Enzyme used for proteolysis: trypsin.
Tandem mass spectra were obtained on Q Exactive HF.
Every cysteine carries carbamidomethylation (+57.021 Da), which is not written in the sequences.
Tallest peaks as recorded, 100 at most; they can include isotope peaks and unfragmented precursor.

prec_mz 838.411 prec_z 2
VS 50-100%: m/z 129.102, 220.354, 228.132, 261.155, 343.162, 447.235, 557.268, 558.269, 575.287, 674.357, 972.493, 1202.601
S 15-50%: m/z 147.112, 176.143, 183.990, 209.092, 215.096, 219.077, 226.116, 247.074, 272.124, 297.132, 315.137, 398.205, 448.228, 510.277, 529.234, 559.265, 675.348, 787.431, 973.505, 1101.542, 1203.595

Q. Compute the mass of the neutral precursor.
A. From (m/z − 1.00728) × 2 we get 1674.807 Da.

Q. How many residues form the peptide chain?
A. Residues: 15.

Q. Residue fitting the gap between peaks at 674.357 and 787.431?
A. That is a gap of 113.074, so it matches leucine or isoleucine (L/I) (residue mass 113.084).

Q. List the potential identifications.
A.
1) AGVDMTEGQIVQWNK: confident, 99%

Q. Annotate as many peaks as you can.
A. y4-NH3 558.27, y3 447.24, y2 261.16, y1-H2O 129.10, b4 343.16, y5 674.36, y4 575.29, y10 1202.60, b3 228.13, b11 1101.54, internal GVD 272.12, y10 isotope 1203.60, internal DM 247.07, y6 787.43, y1 147.11, internal DM-CO 219.08

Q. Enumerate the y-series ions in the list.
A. y1, y2, y3, y4, y5, y6 and y10.